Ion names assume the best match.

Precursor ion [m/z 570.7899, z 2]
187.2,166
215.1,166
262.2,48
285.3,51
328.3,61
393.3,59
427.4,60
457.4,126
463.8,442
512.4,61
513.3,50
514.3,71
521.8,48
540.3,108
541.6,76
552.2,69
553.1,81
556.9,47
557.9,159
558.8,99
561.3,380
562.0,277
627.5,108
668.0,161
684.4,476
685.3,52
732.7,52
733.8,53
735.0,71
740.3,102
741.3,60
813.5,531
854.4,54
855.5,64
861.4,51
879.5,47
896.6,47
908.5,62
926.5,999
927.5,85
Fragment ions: 187.2 a2, 215.1 b2, 262.2 y2, 328.3 b3, 393.3 y3, 457.4 b4, 463.8 y8^2+, 514.3 b5, 540.3 y4, 561.3 parent-H2O^2+, 627.5 y5, 684.4 y6, 685.3 y6 13C, 813.5 y7, 879.5 b8, 908.5 y8-H2O, 926.5 y8, 927.5 y8 13C
Leading candidate: TIIEGSFMSR 0.99
PTMs: none | Molecular formula: C49H81N13O16S | Mass error: +0.7 ppm | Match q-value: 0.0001 | Precursor neutral mass: 1139.565 Da

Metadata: The study's record names Bathymodiolus thermophilus and Bathymodiolus azoricus. Conditions of this sample: material: gill tissue. Proteolysis: trypsin. Fragment tolerance: 0.5 m/z.